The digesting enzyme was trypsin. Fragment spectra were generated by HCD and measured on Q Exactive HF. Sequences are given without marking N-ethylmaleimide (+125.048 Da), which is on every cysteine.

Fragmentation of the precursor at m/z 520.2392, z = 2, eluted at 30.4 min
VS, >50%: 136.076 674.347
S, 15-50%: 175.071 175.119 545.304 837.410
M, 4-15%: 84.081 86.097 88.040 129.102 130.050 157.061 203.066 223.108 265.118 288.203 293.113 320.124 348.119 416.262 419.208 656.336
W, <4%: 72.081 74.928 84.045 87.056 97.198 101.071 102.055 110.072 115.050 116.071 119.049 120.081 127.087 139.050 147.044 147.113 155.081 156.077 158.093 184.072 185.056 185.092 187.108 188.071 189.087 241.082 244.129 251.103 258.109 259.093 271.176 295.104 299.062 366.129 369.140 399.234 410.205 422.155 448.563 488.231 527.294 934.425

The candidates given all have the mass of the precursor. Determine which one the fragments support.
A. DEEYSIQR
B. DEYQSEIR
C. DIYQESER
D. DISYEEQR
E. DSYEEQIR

Option E: DSYEEQIR. Matched fragment ions of the b and y series: 2 for A, 2 for B, 1 for C, 1 for D and 9 for E.

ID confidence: 0.99
Assignments: 175.12 = y1 +R, 288.20 = y2 +I, 416.26 = y3 +Q, 545.30 = y4 +E, 674.35 = y5 +E, 837.41 = y6 +Y, 419.21 = y6++, 203.07 = b2 +DS, 366.13 = b3 +Y, 158.09 = y1-NH3, 271.18 = y2-NH3, 399.23 = y3-NH3, 527.29 = y4-H2O, 656.34 = y5-H2O, 410.21 = y6-H2O++, 185.06 = b2-H2O, 348.12 = b3-H2O, 88.04 = a1, 175.07 = a2, 223.11 = int SY-CO, 241.08 = int EE-H2O, 251.10 = int SY, 258.11 = int EQ, 259.09 = int EE, 265.12 = int YE-CO, 293.11 = int YE, 422.16 = int YEE, 84.05 = Imm-E-H2O, 86.10 = Imm-L/I, 101.07 = Imm-Q, 102.06 = Imm-E, 136.08 = Imm-Y